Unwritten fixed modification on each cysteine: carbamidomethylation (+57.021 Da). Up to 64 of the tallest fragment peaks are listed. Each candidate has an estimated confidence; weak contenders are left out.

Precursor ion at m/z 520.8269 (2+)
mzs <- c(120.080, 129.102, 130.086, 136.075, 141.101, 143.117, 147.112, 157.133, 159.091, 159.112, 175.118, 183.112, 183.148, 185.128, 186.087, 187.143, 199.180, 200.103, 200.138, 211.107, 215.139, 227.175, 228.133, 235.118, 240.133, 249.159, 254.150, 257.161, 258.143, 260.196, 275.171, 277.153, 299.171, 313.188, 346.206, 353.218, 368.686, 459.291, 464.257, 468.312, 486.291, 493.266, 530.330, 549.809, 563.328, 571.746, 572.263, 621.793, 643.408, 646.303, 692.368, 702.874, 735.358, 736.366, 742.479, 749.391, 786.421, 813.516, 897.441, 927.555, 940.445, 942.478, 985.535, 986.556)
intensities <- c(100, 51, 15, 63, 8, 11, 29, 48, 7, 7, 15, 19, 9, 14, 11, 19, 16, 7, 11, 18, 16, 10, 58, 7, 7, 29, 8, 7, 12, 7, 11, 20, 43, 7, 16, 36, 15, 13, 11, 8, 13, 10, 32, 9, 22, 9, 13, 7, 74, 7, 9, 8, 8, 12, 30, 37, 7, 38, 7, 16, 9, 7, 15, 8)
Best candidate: LNAVIALAQK (confidence 99%)
Mods: none; Formula: C47H85N13O13; Theoretical neutral mass: 1039.6390 Da; Share of listed intensity explained: 39%; From protein: B3/B4 tRNA-binding domain-containing protein (CELE_Y54E10A.6, Q9N3F2); Position in protein: 238-247; Taxon: Caenorhabditis elegans; Precursor neutral mass: 1039.639 Da; Order not shown by the fragments: none
Identified fragments: [(643.408, "y6"), (228.133, "b2"), (129.102, "y1-18"), (299.171, "b3"), (813.516, "y8"), (530.330, "y5"), (742.479, "y7"), (147.112, "y1"), (211.107, "b2-17"), (927.555, "y9"), (346.206, "y3"), (130.086, "y1-17"), (459.291, "y4"), (258.143, "y2-17"), (200.138, "a2"), (275.171, "y2"), (313.188, "internal LAQ"), (257.161, "y2-18")]

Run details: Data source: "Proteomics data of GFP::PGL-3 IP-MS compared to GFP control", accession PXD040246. The sample was obtained from Caenorhabditis elegans. Recorded for this sample: material: embryos; treatment: heat stress (26 °C); extract: GFP-Trap immunoprecipitation. The proteins had been digested by trypsin. Mass spectrometer: Orbitrap Exploris 480. Fragmentation method: HCD.